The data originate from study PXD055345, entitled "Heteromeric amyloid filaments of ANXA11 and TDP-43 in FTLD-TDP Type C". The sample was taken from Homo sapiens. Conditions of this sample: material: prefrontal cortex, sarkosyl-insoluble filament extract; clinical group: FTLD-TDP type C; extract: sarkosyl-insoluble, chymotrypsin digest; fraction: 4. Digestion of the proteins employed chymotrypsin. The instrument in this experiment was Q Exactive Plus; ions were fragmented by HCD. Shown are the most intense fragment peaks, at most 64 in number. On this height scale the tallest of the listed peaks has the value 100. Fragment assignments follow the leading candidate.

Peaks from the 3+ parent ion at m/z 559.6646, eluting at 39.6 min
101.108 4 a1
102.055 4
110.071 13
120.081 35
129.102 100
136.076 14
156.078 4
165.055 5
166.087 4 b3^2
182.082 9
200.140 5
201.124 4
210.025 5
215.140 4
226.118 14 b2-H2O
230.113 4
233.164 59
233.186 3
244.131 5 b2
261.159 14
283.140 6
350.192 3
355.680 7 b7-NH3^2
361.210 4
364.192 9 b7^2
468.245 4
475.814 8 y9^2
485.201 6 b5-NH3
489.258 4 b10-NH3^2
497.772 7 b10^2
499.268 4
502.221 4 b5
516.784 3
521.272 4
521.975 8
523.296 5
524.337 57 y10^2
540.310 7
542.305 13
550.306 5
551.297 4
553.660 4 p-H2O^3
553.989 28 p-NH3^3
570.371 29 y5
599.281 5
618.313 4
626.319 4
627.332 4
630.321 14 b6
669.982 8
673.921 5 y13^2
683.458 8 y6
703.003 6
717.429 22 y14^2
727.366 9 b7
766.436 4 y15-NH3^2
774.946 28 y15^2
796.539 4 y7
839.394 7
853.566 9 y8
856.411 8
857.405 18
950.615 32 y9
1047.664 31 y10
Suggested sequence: KDSGNKPPGLLPRKGL
Assignment confidence: 99%
Precursor mass error: -0.8 ppm
Backbone bonds with an ion: 10 of 15
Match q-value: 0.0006
Protein match: Glutathione S-transferase kappa 1 (GSTK1, Q9Y2Q3)
Taxon: Homo sapiens
Neutral mass: 1675.972 Da
Cleavage: one end was not made by the enzyme
Order not fixed by the main ion series: G4-N5, P12-L16